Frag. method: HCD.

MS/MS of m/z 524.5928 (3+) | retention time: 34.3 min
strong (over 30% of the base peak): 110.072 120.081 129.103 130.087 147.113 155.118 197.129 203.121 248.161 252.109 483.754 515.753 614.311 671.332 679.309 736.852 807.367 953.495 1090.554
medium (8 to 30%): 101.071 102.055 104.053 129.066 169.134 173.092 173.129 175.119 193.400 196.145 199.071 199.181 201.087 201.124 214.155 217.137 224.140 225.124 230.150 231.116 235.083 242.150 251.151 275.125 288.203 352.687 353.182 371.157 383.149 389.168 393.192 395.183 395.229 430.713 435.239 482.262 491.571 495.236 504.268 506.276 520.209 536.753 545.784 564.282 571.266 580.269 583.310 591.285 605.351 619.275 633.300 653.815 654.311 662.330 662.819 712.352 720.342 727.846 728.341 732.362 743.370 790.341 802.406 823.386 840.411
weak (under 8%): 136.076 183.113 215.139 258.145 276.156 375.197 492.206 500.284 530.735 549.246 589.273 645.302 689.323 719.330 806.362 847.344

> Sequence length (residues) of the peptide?
13 residues in total.

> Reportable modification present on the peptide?
None.

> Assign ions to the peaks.
147.113 [y1], 248.161 [y2], 395.229 [y3], 482.262 [y4], 583.310 [y5], 712.352 [y6], 840.411 [y7], 953.495 [y8], 1090.554 [y9], 545.784 [y9^2+], 614.311 [y10^2+], 671.332 [y11^2+], 736.852 [y12^2+], 491.571 [y12^3+], 231.116 [b2], 619.275 [b5], 732.362 [b6], 430.713 [b7^2+], 495.236 [b8^2+], 589.273 [b10^2+], 129.103 [y1-H2O], 130.087 [y1-NH3], 230.150 [y2-H2O], 823.386 [y7-NH3], 662.330 [y11-H2O^2+], 727.846 [y12-H2O^2+], 728.341 [y12-NH3^2+], 536.753 [b9-H2O^2+], 580.269 [b10-H2O^2+], 203.121 [a2], 591.285 [a5], 214.155 [int. LQ-CO], 242.150 [int. LQ], 251.151 [int. HL], 252.109 [int. NH], 275.125 [int. HH], 383.149 [int. MNH], 389.168 [int. NHH], 520.209 [int. MNHH], 101.071 [immonium Q], 102.055 [immonium E], 104.053 [immonium M], 110.072 [immonium H], 120.081 [immonium F]

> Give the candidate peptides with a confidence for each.
VMNHHLQETSFTK
Est. probability: 99%
Runners-up: none in contention